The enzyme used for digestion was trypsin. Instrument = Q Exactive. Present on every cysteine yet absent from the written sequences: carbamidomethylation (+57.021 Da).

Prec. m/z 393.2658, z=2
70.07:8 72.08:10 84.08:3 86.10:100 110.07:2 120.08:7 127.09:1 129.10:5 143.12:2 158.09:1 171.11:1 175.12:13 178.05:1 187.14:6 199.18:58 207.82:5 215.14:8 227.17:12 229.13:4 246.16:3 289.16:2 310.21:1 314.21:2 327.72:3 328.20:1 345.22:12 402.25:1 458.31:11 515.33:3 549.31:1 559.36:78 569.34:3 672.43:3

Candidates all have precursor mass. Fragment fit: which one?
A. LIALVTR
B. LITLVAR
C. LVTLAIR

Candidate B: LITLVAR. Counting the matched b and y ions gives 4 for A, 7 for B and 3 for C.

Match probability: 0.99
Peaks accounted for: V immonium 72.08 | L/I immonium 86.10 | int(VA-CO) 143.12 | y(1)-NH3 158.09 | int(VA) 171.11 | y(1) 175.12 | int(IT-CO) 187.14 | a(2) 199.18 | int(IT) 215.14 | b(2) 227.17 | y(2)-NH3 229.13 | y(2) 246.16 | b(3)-H2O 310.21 | int(TLV) 314.21 | y(6)-H2O++ 327.72 | y(3)-NH3 328.20 | y(3) 345.22 | y(4) 458.31 | y(5) 559.36 | y(6) 672.43